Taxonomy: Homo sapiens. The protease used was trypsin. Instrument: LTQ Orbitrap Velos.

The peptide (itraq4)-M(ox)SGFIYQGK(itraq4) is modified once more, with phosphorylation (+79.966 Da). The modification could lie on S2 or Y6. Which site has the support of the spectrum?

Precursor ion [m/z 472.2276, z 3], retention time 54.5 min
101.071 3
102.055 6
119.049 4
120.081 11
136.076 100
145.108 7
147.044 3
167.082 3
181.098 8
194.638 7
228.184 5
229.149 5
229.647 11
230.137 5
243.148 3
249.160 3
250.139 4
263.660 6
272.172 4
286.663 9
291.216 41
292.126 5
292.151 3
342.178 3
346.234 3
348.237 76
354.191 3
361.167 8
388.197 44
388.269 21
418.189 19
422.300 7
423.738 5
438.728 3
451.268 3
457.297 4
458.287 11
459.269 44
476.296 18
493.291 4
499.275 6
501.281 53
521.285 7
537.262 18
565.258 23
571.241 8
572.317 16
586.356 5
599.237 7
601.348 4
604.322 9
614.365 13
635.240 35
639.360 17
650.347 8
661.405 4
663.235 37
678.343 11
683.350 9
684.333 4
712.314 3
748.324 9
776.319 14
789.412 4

S2 accounts for y4 at 639.360, b4 at 663.235 and b5 at 776.319, which Y6 cannot do. Result: site S2, (itraq4)-M(ox)S(ph)GFIYQGK(itraq4).

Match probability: 0.99
Marked peaks: 291.216 y1; 348.237 y2; 476.296 y3; 639.360 y4; 663.235 b4; 776.319 b5; 458.287 y3-H2O; 459.269 y3-NH3; 230.137 y3-NH3^2+; 361.167 b2-H3PO4; 418.189 b3-H3PO4; 565.258 b4-H3PO4; 599.237 b4-CH4SO; 678.343 b5-H3PO4; 635.240 a4; 748.324 a5; 101.071 imm. Q; 120.081 imm. F; 136.076 imm. Y